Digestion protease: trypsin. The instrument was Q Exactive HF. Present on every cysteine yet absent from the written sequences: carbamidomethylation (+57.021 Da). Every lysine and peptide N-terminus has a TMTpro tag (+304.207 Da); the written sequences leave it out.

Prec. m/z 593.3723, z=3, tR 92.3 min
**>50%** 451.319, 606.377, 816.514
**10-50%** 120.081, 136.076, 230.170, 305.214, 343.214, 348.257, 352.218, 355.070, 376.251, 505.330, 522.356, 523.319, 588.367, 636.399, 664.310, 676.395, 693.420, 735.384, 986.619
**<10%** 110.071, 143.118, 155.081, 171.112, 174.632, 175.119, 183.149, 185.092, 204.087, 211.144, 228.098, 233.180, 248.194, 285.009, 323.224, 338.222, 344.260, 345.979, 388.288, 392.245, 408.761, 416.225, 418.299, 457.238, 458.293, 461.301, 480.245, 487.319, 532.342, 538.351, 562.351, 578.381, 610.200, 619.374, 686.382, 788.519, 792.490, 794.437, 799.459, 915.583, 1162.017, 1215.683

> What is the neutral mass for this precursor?
1777.095 Da, where the mass equals 3 times (m/z − 1.00728).

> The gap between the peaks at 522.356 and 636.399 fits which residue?
A difference of 114.043 is observed; it matches asparagine (N), residue mass 114.043.

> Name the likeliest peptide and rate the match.
LSTPLVAVGNAK
Est. probability: 99%

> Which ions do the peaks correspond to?
143.12 -> VA-CO internal; 171.11 -> VA internal; 183.15 -> PL-CO internal; 211.14 -> PL internal; 305.21 -> cleaved tag; 418.30 -> b1; 451.32 -> y1; 487.32 -> b2-H2O; 505.33 -> b2; 522.36 -> y2; 578.38 -> a3; 588.37 -> b3-H2O; 606.38 -> b3; 619.37 -> y3-NH3; 636.40 -> y3; 676.40 -> y4-NH3; 693.42 -> y4; 788.52 -> a5; 792.49 -> y5; 816.51 -> b5; 915.58 -> b6; 986.62 -> b7

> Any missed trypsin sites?
Missed sites: 0.

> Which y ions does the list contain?
y1, y2, y3, y4 and y5.

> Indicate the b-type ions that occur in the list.
b1, b2, b3, b5, b6 and b7.

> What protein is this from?
CLIP-associating protein 2 (Clasp2, Q99JD4), residues 435 to 446.